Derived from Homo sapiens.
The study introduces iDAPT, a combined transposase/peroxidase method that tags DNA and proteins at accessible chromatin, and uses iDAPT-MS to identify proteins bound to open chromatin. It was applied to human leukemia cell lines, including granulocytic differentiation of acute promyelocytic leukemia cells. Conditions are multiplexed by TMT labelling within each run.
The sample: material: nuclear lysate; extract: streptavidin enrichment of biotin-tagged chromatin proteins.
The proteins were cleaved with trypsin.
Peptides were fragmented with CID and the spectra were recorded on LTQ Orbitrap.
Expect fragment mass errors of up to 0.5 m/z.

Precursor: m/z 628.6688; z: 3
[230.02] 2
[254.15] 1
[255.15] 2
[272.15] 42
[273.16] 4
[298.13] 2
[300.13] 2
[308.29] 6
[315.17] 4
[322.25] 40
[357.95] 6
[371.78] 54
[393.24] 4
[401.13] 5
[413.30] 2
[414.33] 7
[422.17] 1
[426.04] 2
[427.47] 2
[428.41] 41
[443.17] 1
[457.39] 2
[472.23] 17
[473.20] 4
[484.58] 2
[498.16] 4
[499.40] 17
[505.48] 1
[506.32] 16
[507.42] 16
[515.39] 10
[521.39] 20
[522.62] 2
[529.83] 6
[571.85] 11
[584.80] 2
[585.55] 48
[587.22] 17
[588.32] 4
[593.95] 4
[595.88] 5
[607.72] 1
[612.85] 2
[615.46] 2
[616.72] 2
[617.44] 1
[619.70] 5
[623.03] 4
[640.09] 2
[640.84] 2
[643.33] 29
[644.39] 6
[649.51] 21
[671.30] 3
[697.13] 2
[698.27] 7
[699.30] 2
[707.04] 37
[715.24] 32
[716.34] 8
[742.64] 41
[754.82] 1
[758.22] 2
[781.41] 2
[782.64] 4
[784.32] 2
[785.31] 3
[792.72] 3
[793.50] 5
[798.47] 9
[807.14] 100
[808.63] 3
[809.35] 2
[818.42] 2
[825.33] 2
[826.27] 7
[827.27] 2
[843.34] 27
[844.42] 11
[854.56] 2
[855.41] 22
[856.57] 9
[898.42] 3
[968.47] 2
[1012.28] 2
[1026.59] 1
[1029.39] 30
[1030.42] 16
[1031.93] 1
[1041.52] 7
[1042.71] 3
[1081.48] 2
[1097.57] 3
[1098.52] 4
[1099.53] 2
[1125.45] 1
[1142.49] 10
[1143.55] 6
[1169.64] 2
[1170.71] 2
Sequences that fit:
  [+229.1629]-YLHVLWQQDAEPR (confidence 0.99)
PTMs: a TMT 6/10/11-plex tag on the N-terminus | Theoretical neutral mass: 1882.9893 Da | Bond coverage: 10 of 12 | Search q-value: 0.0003 | Species: Homo sapiens | Order not shown by the fragments: L2-H3, P12-R13
Peak assignments: y2+ 272.15; b3++ 322.25; b4++ 371.78; b1+ 393.24; y3+ 401.13; b5++ 428.41; y4+ 472.23; y4+ M+1 473.20; b2+ or y8-H2O++ 506.32; y8++ 515.39; b6++ 521.39; y9++ 571.85; b7++ 585.55; y5+ 587.22; y5+ M+1 588.32; b3+ 643.33; b3+ M+1 644.39; b8++ 649.51; b9++ 707.04; y6+ 715.24; y6+ M+1 716.34; b10++ 742.64; b11++ 807.14; y7-H2O+ 825.33; y7+ 843.34; y7+ M+1 844.42; b5+ or b12++ 855.41; y8+ 1029.39; y8+ M+1 1030.42; b6+ 1041.52; b6+ M+1 1042.71; y9+ 1142.49; y9+ M+1 1143.55; b7+ 1169.64; b7+ M+1 1170.71